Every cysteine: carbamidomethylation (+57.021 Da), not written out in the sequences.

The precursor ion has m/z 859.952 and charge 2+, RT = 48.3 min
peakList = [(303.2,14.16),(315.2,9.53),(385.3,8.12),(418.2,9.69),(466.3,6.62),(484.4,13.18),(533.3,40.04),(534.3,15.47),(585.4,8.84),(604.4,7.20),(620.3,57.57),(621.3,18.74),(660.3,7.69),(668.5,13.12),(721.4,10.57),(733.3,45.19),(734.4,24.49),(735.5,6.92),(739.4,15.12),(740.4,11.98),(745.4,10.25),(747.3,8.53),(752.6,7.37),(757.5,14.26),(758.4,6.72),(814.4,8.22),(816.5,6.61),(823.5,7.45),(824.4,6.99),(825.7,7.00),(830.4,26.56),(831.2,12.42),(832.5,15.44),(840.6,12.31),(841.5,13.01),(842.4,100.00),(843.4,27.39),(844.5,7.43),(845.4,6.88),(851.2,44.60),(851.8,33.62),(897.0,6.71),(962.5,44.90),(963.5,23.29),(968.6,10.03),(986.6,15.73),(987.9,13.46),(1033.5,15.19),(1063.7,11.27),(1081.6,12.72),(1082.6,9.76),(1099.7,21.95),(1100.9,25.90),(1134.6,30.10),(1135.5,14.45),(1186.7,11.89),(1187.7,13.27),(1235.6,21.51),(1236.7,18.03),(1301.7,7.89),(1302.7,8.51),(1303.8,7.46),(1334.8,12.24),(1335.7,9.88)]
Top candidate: TLAVVTTATQLSDDQR, 0.99
Modified residues: none | Elemental formula: C71H123N21O28 | Monoisotopic mass: 1717.8846 Da | Matched intensity: 61% | Bond coverage: 10 of 15 | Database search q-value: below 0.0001 | Source protein: ATP synthase subunit delta (atpH, U1GIL5) | Protein's organism: Cutibacterium granulosum | Precursor neutral mass: 1717.889 Da | Residues whose order the peaks leave open: T1-V4, T9-Q10, Q15-R16
Ions assigned:
303.2 → y(2)+
385.3 → b(4)+
418.2 → y(3)+
466.3 → b(5)-H2O+
484.4 → b(5)+
533.3 → y(4)+
534.3 → y(4)+ isotope
585.4 → b(6)+
620.3 → y(5)+
621.3 → y(5)+ isotope
668.5 → b(7)-H2O+
733.3 → y(6)+
734.4 → y(6)+ isotope
739.4 → b(8)-H2O+
757.5 → b(8)+
758.4 → b(8)+ isotope
840.6 → b(9)-H2O+
851.2 → precursor-H2O++
851.8 → precursor-NH3++
962.5 → y(8)+
963.5 → y(8)+ isotope
968.6 → b(10)-H2O+
986.6 → b(10)+
1033.5 → y(9)+
1081.6 → b(11)-H2O+
1099.7 → b(11)+
1134.6 → y(10)+
1135.5 → y(10)+ isotope
1186.7 → b(12)+
1235.6 → y(11)+
1236.7 → y(11)+ isotope
1301.7 → b(13)+
1334.8 → y(12)+
1335.7 → y(12)+ isotope

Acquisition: The sample material stems from Cutibacterium granulosum DSM 20700. Enzyme: trypsin. MS/MS on Orbitrap Fusion Lumos, fragmentation by CID. Fragment masses are of low resolution, good to about 0.5 m/z.